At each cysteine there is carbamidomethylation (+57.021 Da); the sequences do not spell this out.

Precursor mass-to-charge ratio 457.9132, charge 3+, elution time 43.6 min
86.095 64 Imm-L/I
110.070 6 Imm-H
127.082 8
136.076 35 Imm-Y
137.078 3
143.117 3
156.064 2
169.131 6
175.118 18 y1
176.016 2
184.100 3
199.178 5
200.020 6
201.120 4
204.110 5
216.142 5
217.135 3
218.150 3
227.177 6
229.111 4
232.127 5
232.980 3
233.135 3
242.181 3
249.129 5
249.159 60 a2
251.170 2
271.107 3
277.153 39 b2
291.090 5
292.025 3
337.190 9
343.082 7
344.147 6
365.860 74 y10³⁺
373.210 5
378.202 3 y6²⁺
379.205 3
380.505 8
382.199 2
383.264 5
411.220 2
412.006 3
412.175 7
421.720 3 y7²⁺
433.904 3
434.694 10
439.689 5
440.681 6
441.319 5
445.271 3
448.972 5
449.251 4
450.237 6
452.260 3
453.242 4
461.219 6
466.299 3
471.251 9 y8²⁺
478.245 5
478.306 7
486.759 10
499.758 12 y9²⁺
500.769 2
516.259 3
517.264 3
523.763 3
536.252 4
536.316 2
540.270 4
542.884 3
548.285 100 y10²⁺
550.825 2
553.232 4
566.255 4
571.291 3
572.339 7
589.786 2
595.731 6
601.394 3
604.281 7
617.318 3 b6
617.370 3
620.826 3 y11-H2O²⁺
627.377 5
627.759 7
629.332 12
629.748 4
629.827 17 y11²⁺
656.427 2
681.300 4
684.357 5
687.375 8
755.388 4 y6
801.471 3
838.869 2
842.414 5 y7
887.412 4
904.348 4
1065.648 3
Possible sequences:
- IYPGVSHGWTVR (confidence 0.99)
Modified residues: none
Formula: C64H94N18O16
Calculated monoisotopic mass: 1370.7095 Da
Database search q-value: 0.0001
Residues the ladder does not order: H7-V11

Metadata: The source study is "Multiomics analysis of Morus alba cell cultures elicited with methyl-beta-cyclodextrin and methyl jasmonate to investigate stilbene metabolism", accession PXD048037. The sample comes from Morus alba. Conditions of this sample: material: suspension culture cells; extract: total protein, phenol extraction, tryptic digest. The protease used was trypsin. These are CID spectra acquired on 6550 iFunnel Q-TOF LC/MS.